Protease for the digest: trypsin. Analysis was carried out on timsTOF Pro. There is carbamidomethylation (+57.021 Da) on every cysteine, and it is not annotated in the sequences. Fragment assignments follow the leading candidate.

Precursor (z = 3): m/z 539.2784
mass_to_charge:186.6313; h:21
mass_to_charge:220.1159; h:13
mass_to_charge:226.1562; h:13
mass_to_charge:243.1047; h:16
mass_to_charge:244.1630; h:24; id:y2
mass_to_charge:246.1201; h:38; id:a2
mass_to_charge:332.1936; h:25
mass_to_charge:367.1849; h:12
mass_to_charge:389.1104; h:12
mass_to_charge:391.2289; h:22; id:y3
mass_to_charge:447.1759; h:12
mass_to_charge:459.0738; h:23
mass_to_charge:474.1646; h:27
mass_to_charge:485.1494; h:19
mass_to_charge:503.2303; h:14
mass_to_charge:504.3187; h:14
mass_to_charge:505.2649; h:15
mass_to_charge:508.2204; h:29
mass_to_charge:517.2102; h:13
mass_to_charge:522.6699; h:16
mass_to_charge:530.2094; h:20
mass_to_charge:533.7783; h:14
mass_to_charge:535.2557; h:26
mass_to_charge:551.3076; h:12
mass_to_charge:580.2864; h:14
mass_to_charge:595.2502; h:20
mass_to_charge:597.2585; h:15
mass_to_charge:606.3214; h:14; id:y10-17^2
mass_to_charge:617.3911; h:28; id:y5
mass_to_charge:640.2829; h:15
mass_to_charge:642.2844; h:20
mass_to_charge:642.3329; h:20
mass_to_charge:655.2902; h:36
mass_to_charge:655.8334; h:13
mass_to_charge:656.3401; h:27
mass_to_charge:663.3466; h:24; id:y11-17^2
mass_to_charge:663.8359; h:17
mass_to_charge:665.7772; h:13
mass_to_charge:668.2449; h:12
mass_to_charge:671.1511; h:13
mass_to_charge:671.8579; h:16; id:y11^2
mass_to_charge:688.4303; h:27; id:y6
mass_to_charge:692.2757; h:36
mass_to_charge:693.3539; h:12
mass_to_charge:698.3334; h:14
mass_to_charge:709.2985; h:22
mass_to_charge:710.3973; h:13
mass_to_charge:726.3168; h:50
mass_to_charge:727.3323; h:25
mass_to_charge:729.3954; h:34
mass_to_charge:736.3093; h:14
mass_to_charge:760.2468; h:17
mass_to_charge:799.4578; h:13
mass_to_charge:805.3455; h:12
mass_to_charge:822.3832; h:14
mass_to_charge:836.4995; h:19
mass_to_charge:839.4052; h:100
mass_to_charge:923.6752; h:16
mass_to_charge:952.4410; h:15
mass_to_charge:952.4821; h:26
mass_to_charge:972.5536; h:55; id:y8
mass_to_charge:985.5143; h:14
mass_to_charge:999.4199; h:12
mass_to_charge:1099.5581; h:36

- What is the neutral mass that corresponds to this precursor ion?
  1614.813 Da, obtained as 3 × (m/z − 1.00728).

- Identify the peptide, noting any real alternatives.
  SWNQQHFALLFPK
Probability correct: 99%

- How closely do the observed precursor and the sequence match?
  Theoretical m/z = 539.2842, thus error = -10.7 ppm.